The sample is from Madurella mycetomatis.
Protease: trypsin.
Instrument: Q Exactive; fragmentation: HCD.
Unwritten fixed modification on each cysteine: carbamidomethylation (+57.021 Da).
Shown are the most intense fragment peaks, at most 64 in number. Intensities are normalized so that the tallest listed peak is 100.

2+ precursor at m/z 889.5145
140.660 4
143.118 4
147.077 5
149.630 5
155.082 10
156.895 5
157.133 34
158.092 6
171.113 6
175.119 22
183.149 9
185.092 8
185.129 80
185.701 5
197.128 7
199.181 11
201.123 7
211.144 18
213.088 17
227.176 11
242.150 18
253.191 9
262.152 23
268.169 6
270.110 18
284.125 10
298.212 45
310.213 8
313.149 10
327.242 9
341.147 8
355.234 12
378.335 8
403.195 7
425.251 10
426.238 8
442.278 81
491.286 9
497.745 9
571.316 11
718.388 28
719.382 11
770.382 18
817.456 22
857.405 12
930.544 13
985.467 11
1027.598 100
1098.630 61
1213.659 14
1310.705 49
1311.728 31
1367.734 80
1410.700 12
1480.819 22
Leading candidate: ALLIGPDAPIVFEPGLR, probability 0.99
Elemental formula: C84H136N20O22
Calculated monoisotopic mass: 1777.0138 Da
Precursor mass error: +0.4 ppm
Bonds covered: 13 of 16
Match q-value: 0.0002
Organism: Madurella mycetomatis
Measured neutral mass: 1777.014 Da
Residues the ladder does not order: A1-L2, P14-L16
Peak identities: 1027.60 (y9) | 442.28 (y4) | 1367.73 (y13) | 185.13 (b2) | 1098.63 (y10) | 1310.71 (y12) | 298.21 (b3) | 157.13 (a2) | 718.39 (y6) | 1480.82 (y14) | 817.46 (y7) | 175.12 (y1) | 211.14 (int. PI) | 270.11 (int. GPD) | 213.09 (int. PD) | 1213.66 (y11) | 930.54 (y8) | 199.18 (int. LL-28) | 227.18 (int. LL) | 571.32 (y5) | 155.08 (int. GP) | 284.13 (int. PDA) | 425.25 (y4-17) | 183.15 (int. PI-28) | 185.09 (int. PD-28) | 341.15 (int. GPDA) | 310.21 (int. PIV) | 171.11 (int. IG) | 158.09 (y1-17) | 143.12 (int. IG-28)